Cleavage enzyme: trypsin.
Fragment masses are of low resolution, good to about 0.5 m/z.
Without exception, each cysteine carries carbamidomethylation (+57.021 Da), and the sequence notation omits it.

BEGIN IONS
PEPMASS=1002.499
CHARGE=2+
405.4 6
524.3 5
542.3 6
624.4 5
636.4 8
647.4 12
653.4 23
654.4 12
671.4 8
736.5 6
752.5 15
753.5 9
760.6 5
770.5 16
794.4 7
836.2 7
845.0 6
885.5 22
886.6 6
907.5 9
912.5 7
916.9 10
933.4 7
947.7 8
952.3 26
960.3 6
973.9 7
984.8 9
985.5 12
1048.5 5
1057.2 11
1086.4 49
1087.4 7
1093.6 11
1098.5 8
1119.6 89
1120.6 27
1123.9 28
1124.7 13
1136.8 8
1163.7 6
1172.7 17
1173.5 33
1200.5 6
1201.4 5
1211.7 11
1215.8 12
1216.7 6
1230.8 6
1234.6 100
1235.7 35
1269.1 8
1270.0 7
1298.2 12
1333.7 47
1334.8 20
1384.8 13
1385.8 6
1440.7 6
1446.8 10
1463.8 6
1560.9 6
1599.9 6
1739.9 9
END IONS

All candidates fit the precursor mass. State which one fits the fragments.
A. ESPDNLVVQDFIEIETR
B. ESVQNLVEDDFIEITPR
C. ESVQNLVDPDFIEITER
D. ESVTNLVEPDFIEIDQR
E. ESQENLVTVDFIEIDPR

Answer: C

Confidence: 99%
Ions assigned:
y3 405.4
y5 647.4
y6 760.6
y7 907.5
y9 1119.6
y10 1234.6
y11 1333.7
y12 1446.8
y13 1560.9
y14^2 845.0
b6 671.4
b7 770.5
b8 885.5
b14 1599.9
y14-H2O^2 836.2
b6-H2O 653.4
b7-H2O 752.5
b8+i 886.6
y9+i 1120.6
y10+i 1235.7
y11+i 1334.8